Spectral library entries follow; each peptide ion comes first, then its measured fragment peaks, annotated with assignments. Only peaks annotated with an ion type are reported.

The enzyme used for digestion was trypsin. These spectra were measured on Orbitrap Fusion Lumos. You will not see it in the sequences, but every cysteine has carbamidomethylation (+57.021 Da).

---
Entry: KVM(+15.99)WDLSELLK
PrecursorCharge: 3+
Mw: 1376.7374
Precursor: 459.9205
peaks:
  129.102: 86.1  # y1-H2O+
  130.086: 34.7  # y1-NH3+
  147.113: 74.1  # y1+
  159.092: 68.9  # Imm-W
  187.144: 8.8  # y3++
  211.145: 7.9  # b2-NH3+
  228.171: 7.3  # b2+
  242.186: 8.3  # y2-H2O+
  260.197: 68.1  # y2+
  311.209: 16.4  # b3-CH4SO+
  312.157: 11.9  # internal LSE-H2O
  330.166: 45.7  # internal LSE
  373.284: 28.6  # y3+
  375.208: 20.8  # b3+
  449.151: 9.8  # internal M(+15.99)WD
  484.317: 14.1  # y4-H2O+
  502.325: 26.0  # y4+
  589.357: 95.9  # y5+
  612.313: 24.5  # b5-CH4SO+
  676.313: 100.0  # b5+
  702.441: 27.7  # y6+
  817.474: 8.7  # y7+
Confidence: secure